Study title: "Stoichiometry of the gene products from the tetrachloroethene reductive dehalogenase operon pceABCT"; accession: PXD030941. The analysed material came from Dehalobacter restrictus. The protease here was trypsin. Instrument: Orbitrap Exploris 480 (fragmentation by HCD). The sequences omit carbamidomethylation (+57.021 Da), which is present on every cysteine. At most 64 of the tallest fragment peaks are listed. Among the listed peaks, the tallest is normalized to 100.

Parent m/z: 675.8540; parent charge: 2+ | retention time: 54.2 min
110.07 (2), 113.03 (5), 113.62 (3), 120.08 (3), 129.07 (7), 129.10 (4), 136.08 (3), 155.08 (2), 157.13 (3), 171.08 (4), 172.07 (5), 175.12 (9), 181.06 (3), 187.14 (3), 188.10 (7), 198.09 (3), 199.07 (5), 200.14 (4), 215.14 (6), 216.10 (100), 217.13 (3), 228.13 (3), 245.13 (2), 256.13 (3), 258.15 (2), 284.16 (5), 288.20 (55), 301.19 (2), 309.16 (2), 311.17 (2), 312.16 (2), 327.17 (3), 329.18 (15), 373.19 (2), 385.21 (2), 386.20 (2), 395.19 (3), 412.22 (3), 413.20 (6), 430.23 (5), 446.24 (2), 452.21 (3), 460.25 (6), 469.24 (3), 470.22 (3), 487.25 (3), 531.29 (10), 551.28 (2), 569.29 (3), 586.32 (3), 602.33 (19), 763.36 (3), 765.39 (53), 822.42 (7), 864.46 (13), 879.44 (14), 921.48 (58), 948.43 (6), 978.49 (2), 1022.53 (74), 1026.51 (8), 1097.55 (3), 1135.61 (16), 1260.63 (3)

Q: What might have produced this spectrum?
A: TNITGVYAAGDIR (very high)

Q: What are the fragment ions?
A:
b(2) 216.10
y(10) 1022.53
y(9) 921.48
y(2) 288.20
y(7) 765.39
y(6) 602.33
y(11) 1135.61
b(3) 329.18
y(8) 864.46
y(5) 531.29
y(1) 175.12
internal-AG 129.07
a(2) 188.10
internal-IT 215.14
b(4)-NH3 413.20
y(4) 460.25
b(2)-NH3 199.07
b(4) 430.23
internal-NI-CO 200.14
b(5)-NH3 470.22
b(2)-H2O 198.09
b(6) 586.32
b(6)-NH3 569.29
internal-NI 228.13
b(5) 487.25
Y immonium 136.08
internal-IT-CO 187.14
b(5)-H2O 469.24
b(4)-H2O 412.22
b(3)-NH3 312.16
internal-TGV 258.15
b(3)-H2O 311.17
y(3)-NH3 386.20
a(3) 301.19

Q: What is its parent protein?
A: Thioredoxin reductase (trxB, A0A857DGQ2), residues 263 to 275.

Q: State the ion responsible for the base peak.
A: Peak m/z 216.10 -> b(2): the first 2 residues (TN), charge 1+.

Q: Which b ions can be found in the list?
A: b2, b3, b4, b5 and b6.